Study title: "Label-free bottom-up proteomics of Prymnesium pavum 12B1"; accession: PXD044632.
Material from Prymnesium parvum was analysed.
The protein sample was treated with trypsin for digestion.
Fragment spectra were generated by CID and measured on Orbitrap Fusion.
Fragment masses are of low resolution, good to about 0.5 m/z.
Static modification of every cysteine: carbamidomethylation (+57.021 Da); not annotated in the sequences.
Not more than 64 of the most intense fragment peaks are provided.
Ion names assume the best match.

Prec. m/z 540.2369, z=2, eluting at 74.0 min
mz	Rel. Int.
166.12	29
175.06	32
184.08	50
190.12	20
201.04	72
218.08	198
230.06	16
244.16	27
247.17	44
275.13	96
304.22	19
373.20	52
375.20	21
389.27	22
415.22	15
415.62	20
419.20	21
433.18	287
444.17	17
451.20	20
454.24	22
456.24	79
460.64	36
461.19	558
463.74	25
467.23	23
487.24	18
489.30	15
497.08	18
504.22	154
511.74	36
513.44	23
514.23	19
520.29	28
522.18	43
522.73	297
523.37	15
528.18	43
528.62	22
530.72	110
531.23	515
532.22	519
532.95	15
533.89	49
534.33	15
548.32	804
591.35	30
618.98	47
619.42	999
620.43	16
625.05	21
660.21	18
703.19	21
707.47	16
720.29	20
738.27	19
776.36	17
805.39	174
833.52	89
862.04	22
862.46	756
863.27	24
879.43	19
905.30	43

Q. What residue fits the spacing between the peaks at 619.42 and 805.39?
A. Subtraction gives 185.97, which matches the residue mass of tryptophan (W) (186.08).

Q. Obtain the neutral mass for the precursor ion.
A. It comes to 1078.459 Da, via (m/z − 1.00728) × 2.

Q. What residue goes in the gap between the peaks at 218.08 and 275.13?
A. Difference 57.05, in line with glycine (G) (residue mass 57.02).

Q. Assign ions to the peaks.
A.
175.06 y1
304.22 y2
548.32 y4
619.42 y5
805.39 y6
862.46 y7
511.74 y8(2+)
218.08 b2
275.13 b3
461.19 b4
532.22 b5
776.36 b7
905.30 b8
190.12 a2
247.17 a3
504.22 a5
433.18 a4 or y3-H2O
531.23 prec-H2O(2+)
620.43 y5 13C
863.27 y7 13C

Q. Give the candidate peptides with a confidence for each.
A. GCGWAPFER 0.99

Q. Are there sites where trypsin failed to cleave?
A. None were missed.

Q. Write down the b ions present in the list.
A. b2, b3, b4, b5, b7 and b8.

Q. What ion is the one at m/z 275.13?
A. Peak m/z 275.13 -> b3: the first 3 residues (GCG), charge 1+.

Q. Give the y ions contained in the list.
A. y1, y2, y4, y5, y6, y7 and y8.